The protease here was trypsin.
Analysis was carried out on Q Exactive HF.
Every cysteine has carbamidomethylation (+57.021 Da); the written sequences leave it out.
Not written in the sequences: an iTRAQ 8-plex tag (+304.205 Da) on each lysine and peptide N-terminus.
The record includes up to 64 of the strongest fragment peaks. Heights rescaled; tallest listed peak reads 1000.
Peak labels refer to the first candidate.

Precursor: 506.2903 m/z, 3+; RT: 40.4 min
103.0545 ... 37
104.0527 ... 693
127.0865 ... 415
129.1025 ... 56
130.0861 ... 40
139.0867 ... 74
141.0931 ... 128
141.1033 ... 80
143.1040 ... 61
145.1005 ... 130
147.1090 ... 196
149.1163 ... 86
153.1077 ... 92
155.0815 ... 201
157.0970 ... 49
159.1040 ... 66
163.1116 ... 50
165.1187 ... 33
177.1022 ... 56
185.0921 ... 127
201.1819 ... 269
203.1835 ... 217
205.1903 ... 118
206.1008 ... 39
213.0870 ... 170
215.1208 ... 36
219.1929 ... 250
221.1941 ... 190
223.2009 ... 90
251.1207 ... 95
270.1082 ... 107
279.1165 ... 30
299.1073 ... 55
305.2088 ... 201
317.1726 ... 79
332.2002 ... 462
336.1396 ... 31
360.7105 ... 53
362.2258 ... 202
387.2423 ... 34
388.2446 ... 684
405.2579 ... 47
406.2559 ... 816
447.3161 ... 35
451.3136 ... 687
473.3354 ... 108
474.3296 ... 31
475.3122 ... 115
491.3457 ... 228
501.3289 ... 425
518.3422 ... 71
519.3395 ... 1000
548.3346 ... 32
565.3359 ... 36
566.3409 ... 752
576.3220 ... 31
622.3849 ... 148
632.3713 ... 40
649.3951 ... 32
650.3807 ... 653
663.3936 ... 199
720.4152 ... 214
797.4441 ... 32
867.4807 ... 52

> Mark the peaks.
[(451.3136, "y1"), (566.3409, "y2"), (663.3936, "y3"), (332.2002, "y3(2+)"), (720.4152, "y4"), (360.7105, "y4(2+)"), (867.4807, "y5"), (406.2559, "b1"), (519.3395, "b2"), (650.3807, "b3"), (797.4441, "b4"), (548.3346, "y2-18"), (501.3289, "b2-18"), (632.3713, "b3-18"), (491.3457, "a2"), (622.3849, "a3"), (127.0865, "int(GP-28)"), (155.0815, "int(GP)"), (185.0921, "int(PD-28)"), (213.0870, "int(PD)"), (251.1207, "int(MF-28)"), (270.1082, "int(GPD)"), (279.1165, "int(MF)"), (104.0527, "imm M"), (305.2088, "intact tag")]

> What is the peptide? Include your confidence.
TIMFGPDK - confident, 99%

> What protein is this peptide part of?
Calmegin (CLGN, A0A452EPL0), residues 173 to 180 (not unique: other genes encoding it, 6).

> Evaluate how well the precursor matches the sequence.
The calculated m/z is 506.2933, so the error is -5.9 ppm.